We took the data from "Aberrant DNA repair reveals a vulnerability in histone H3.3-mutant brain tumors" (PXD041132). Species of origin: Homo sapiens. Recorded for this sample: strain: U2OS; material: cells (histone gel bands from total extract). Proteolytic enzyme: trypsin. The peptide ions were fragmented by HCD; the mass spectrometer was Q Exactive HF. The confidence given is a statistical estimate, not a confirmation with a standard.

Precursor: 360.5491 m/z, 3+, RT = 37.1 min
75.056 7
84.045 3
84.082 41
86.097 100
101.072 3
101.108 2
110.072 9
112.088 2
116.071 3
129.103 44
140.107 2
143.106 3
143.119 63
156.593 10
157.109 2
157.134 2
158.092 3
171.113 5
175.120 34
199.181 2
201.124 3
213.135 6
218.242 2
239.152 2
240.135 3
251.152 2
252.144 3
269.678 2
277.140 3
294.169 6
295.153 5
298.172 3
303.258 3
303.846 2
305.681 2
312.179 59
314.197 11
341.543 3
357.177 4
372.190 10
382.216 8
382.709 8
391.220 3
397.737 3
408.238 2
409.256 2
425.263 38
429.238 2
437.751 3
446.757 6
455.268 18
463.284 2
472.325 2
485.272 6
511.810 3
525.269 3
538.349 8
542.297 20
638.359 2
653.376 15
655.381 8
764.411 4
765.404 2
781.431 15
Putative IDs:
1) GIKQDLIHR (99%)
Modified residues: none; Theoretical neutral mass: 1078.6247 Da; Explained intensity: 83%; From protein: SAP domain-containing ribonucleoprotein (SARNP, P82979); Protein positions: 29-37; Species: Homo sapiens; Order not shown by the fragments: none
Annotation: 175.120: y1; 312.179: y2; 156.593: y2^2; 425.263: y3; 213.135: y3^2; 538.349: y4; 269.678: y4^2; 653.376: y5; 781.431: y6; 391.220: y6^2; 455.268: y7^2; 303.846: y7^3; 511.810: y8^2; 341.543: y8^3; 171.113: b2; 542.297: b5; 655.381: b6; 157.109: y1-H2O; 158.092: y1-NH3; 294.169: y2-H2O; 295.153: y2-NH3; 408.238: y3-NH3; 764.411: y6-NH3; 382.216: y6-H2O^2; 382.709: y6-NH3^2; 446.757: y7-NH3^2; 409.256: b4-H2O; 525.269: b5-NH3; 143.119: a2; 251.152: internal IH; 357.177: internal QDL; 372.190: internal KQD; 485.272: internal IKQD; 84.045: Q-NH3 immonium; 84.082: K-NH3 immonium; 86.097: L/I immonium; 101.072: Q immonium; 101.108: K immonium; 110.072: H immonium; 112.088: R-NH3 immonium